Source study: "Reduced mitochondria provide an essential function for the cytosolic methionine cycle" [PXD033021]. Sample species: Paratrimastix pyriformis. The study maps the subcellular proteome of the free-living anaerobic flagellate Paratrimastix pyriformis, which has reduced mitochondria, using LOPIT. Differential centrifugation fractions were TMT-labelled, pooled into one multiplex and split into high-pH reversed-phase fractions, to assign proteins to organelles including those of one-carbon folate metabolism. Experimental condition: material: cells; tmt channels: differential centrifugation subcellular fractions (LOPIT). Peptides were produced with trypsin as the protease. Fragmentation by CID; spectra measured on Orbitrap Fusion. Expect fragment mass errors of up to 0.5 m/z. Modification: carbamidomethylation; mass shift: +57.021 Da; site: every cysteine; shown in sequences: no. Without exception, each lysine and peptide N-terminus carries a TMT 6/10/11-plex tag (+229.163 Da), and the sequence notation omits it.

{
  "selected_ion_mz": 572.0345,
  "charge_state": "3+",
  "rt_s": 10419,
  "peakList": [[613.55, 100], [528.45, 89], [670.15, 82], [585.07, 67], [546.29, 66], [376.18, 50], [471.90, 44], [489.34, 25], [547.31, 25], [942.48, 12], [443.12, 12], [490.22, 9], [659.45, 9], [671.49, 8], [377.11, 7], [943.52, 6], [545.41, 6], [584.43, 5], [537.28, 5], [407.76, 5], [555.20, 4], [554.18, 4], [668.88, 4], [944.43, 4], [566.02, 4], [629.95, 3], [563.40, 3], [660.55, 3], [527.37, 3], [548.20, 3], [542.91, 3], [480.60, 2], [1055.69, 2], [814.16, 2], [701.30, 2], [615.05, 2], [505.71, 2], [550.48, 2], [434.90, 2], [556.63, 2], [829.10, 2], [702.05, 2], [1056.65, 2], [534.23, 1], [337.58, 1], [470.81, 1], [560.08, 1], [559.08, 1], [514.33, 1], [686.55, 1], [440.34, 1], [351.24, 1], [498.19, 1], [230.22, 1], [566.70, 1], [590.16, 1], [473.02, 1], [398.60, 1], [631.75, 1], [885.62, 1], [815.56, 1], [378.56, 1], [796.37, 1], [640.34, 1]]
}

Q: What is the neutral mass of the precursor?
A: Applying (m/z − 1.00728) × 3 yields 1713.082 Da.

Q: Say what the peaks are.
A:
376.18 y1 +K
489.34 y2 +L
546.29 y3 +G
659.45 y4 +L
542.91 y9++
407.76 b6++
443.12 b7++ +A
942.48 b8 +G
471.90 b8++
1055.69 b9 +L
528.45 b9++
585.07 b10++ +L
613.55 b11++ +G
670.15 b12++ +L
566.02 precursor-H2O+++
377.11 y1 isotope
490.22 y2 isotope
547.31 y3 isotope
660.55 y4 isotope
943.52 b8 isotope
1056.65 b9 isotope

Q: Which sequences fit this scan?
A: SLEAALAGLLGLK [99%]